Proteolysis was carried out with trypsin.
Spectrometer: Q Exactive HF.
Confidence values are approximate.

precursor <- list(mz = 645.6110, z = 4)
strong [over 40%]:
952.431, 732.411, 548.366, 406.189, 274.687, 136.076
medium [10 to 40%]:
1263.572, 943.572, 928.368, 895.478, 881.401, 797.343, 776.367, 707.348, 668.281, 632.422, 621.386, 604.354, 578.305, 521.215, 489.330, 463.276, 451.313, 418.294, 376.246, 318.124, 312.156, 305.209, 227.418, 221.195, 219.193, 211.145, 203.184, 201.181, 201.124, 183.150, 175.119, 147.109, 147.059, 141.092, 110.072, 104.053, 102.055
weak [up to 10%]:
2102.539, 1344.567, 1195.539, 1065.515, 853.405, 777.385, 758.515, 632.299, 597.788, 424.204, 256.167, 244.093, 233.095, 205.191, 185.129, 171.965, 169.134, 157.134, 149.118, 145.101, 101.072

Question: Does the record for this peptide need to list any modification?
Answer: Yes, the peptide bears an iTRAQ 8-plex tag on the N-terminus, propionamide on C5 and an iTRAQ 8-plex tag on K19.

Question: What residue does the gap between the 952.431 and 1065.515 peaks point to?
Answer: They sit 113.084 apart, and that matches leucine or isoleucine (L/I) (residue mass 113.084).

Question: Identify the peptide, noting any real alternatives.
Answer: [+304.2054]-GTDEC[+71.0371]AIESIALAATPIPK[+304.2054] - 90%

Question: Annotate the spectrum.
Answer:
imm(E): 102.055
y_2(2+): 274.687
intact tag: 305.209
y_1: 451.313
b_2: 463.276
y_2: 548.366
b_3: 578.305
b_4: 707.348
y_4: 758.515
b_5: 881.401
b_6: 952.431
b_7: 1065.515
b_9-18: 1263.572

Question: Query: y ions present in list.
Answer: y1, y2 and y4.

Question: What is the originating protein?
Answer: Dipeptidyl peptidase 1 (CTSC, A0A452EJ14), residues 444 to 462 (other genes whose proteins hold it: 2).

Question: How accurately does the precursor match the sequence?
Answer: The deviation from the calculated m/z of 645.6107 is +0.4 ppm.

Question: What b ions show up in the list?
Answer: b2, b3, b4, b5, b6 and b7.